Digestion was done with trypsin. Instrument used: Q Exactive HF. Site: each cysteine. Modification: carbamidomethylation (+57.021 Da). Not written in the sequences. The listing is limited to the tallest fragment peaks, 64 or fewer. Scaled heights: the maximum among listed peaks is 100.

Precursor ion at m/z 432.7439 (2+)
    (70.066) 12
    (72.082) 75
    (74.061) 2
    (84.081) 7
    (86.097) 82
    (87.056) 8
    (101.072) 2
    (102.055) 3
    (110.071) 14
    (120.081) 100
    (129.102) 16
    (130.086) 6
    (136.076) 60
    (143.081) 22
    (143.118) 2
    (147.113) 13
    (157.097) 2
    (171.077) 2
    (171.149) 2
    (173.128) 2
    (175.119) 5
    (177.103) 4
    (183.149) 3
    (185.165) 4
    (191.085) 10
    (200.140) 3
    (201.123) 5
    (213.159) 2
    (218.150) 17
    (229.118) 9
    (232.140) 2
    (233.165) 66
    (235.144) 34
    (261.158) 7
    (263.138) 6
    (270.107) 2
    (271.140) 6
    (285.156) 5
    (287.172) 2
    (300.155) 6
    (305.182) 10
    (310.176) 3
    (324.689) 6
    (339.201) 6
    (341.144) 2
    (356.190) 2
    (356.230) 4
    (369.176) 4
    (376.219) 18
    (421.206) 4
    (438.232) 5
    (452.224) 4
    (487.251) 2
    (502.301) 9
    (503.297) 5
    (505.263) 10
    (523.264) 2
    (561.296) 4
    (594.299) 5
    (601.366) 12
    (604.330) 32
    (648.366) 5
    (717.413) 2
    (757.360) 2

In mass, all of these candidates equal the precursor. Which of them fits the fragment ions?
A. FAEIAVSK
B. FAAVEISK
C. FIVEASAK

Which one? C, FIVEASAK. The number of matched b and y ions is 2 for A, 2 for B and 8 for C.

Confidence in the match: 0.99
Assigned peaks: 72.082 immonium V | 84.081 immonium K-NH3 | 86.097 immonium L/I | 102.055 immonium E | 120.081 immonium F | 129.102 y1-H2O | 130.086 y1-NH3 | 147.113 y1 | 185.165 IV-CO internal | 200.140 y2-H2O | 201.123 y2-NH3 | 213.159 IV internal | 218.150 y2 | 229.118 VE internal | 233.165 a2 | 261.158 b2 | 287.172 y3-H2O | 300.155 VEA internal | 305.182 y3 | 376.219 y4 | 487.251 y5-H2O | 505.263 y5 | 604.330 y6 | 717.413 y7